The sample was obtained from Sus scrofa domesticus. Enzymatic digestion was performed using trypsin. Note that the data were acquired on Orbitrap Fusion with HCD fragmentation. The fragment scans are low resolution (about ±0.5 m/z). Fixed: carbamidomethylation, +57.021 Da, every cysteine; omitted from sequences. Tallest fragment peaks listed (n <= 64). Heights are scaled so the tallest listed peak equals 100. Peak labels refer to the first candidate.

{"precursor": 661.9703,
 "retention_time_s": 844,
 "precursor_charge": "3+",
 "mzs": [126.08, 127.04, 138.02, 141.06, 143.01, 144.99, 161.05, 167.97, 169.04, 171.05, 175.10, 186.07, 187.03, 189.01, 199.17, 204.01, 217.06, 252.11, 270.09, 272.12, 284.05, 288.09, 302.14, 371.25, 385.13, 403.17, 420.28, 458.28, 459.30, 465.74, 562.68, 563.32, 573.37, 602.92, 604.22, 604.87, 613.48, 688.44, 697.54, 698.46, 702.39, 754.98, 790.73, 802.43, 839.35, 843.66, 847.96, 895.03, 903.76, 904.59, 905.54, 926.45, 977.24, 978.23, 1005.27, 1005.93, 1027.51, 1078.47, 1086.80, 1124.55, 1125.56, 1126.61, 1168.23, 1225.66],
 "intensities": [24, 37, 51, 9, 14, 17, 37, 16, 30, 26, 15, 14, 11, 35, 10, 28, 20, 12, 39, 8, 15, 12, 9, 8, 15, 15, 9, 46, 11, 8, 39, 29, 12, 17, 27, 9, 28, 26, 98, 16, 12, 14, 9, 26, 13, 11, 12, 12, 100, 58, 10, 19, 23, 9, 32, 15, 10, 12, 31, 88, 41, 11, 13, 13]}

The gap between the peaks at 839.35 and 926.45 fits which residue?
Between the peaks lies a gap of 87.10, matching serine (S), for which the residue mass is 87.03.

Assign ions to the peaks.
mz,ion
175.10,y1
371.25,y3
458.28,y4
702.39,y6
839.35,y7
420.28,y7^2
926.45,y8
1027.51,y9
1124.55,y10
562.68,y10^2
1225.66,y11
613.48,y11^2
697.54,y13^2
790.73,y15^2
847.96,y16^2
189.01,b2
171.05,b2-H2O
272.12,b3-H2O
161.05,a2
573.37,y5 or b12^2
688.44,b7 or y13-H2O^2
754.98,y14^2 or b15-H2O^2
459.30,y4 iso1
1125.56,y10 iso1

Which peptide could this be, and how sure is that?
TSTDADPATPTSHEDSPVR
How sure: 0.99

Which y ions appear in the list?
y1, y3, y4, y6, y7, y8, y9, y10, y11, y13, y15 and y16.

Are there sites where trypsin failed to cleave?
Zero.

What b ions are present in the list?
b2.

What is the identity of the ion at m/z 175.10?
m/z 175.10 is y1: the last residue (R), charge 1+.